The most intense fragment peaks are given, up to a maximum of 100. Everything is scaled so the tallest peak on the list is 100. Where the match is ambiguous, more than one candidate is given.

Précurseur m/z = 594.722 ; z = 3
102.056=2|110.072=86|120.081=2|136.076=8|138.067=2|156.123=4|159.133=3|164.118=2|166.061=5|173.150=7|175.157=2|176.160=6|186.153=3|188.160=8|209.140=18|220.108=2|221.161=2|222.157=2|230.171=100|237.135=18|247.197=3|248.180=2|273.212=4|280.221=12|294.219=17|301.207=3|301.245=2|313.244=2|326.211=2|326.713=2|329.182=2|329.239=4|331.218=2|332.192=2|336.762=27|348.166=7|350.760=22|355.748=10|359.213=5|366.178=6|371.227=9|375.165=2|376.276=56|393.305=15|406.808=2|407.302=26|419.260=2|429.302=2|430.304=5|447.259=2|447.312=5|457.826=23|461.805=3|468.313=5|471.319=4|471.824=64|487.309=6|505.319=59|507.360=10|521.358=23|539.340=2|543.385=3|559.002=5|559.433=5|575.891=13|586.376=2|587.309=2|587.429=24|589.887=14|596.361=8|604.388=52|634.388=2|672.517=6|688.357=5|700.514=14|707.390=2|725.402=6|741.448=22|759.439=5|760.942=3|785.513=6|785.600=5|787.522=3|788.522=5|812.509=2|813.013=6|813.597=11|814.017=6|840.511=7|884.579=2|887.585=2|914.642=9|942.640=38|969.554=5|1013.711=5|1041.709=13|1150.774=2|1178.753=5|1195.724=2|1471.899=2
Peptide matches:
- (+229.16)-K(+229.16)IIEVHVEK(+229.16) 99%
Calculated monoisotopic mass: 1781.1383 Da
Explained intensity: 70%
Backbone bonds with an ion: 8 of 8
Source protein: DnaJ homolog subfamily A member 4 (Dnaja4, Q9JMC3)
Protein's organism: Mus musculus
Precursor neutral mass: 1781.144 Da
Order taken from the database: none
Fragment matches:
Imm-E 102.056
Imm-H 110.072
int VH-CO 209.140
cleaved tag 230.171
int VH 237.135
b1(2+) 294.219
int EVH-H2O 348.166
b2(2+) 350.760
int EVH 366.178
y4(2+) 371.227
y1 376.276
b3(2+) 407.302
b4(2+) 471.824
y2-H2O 487.309
y2 505.319
b5(2+) 521.358
a1 559.433
y3-H2O 586.376
b1 587.429
b6(2+) 589.887
y3 604.388
a2 672.517
b2 700.514
y4 741.448
a3 785.600
b3 813.597
y5 840.511
a4 914.642
b4 942.640
y6 969.554
a5 1013.711
b5 1041.709
y8 1195.724

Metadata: This sample is of Mus musculus origin. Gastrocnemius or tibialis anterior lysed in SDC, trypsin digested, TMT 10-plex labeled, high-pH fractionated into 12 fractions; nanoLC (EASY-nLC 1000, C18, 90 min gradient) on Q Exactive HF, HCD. The sample: material: skeletal muscle. Proteolytic enzyme: trypsin. Note that the instrument was Q Exactive HF.